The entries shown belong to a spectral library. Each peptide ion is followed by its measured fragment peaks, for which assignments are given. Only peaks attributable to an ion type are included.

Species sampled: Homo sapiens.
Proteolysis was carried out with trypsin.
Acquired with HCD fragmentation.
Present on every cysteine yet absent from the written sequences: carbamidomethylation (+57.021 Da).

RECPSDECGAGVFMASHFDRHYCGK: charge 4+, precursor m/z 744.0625
129.102[999] (y(1)-H2O)
446.182[887] (b(3))
828.364[871] (y(13)^2)
906.409[768] (y(15)^2)
970.939[569] (y(17)^2 iso1)
874.335[511] (b(7))
364.165[460] (y(3))
147.113[458] (y(1))
970.441[404] (y(17)^2)
133.043[336] (Imm-C(cam))
136.076[323] (Imm-Y)
942.427[322] (y(16)^2 iso1)
630.267[310] (b(5))
754.832[308] (y(12)^2)
820.396[282] (y(6))
1082.490[270] (y(8))
653.792[265] (y(10)^2)
1091.397[243] (b(9))
1219.453[243] (b(11))
1377.621[230] (y(11))
689.313[228] (y(11)^2)
941.932[217] (y(16)^2)
1306.580[212] (y(10))
1034.376[194] (b(8))
120.081[176] (Imm-F)
ID confidence: firm, 99%

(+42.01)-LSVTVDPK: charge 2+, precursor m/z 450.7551
244.166[999] (y(2))
128.107[555] (a(1))
745.407[308] (y(7))
225.124[252] (b(2)-H2O)
243.134[214] (b(2))
559.308[207] (y(5))
658.377[187] (y(6))
215.139[164] (a(2))
147.113[139] (y(1))
316.150[95] (int TVD)
201.124[86] (int VT)
324.193[77] (b(3)-H2O)
425.241[75] (b(4)-H2O)
359.193[74] (y(3))
226.156[65] (y(2)-H2O)
129.102[65] (y(1)-H2O)
443.249[53] (b(4))
130.085[52] (y(1)-NH3)
342.201[41] (b(3))
173.128[41] (int VT-CO)
187.107[40] (int SV)
458.262[35] (y(4))
415.218[33] (int VTVD)
ID confidence: firm, 99%

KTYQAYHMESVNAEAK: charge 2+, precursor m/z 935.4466
218.150[999] (y(2))
129.103[654] (y(1)-H2O)
1115.516[604] (y(10))
978.460[557] (y(9))
820.871[494] (y(14)^2)
762.349[348] (b(13)^2)
826.874[326] (b(14)^2)
726.833[314] (b(12)^2)
926.935[289] (parent-NH3^2)
532.276[284] (y(5))
1278.576[270] (y(11))
592.309[221] (b(5))
871.396[214] (y(15)^2)
847.411[213] (y(8))
862.386[207] (b(15)^2)
1349.620[194] (y(12))
418.228[184] (y(4))
1652.735[176] (b(14))
ID confidence: firm, 99%

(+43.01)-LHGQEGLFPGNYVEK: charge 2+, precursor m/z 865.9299
110.071[999] (Imm-H)
806.405[551] (y(7))
294.156[437] (b(2))
136.076[416] (Imm-Y)
269.124[395] (int PGN)
258.145[294] (y(2)-H2O)
432.188[259] (int PGNY)
147.113[236] (y(1))
925.454[204] (b(8))
276.155[198] (y(2))
195.088[197] (int HG)
129.102[193] (a(1))
778.385[182] (b(7))
351.178[166] (b(3))
130.086[149] (y(1)-NH3)
375.224[140] (y(3))
665.301[137] (b(6))
531.256[119] (b(10)-H2O^2)
538.287[100] (y(4))
120.081[100] (Imm-F)
953.473[98] (y(8))
479.236[98] (b(4))
608.279[85] (b(5))
323.146[74] (int HGQ)
452.189[68] (int HGQE)
660.298[68] (int PGNYVE)
ID confidence: firm, 99%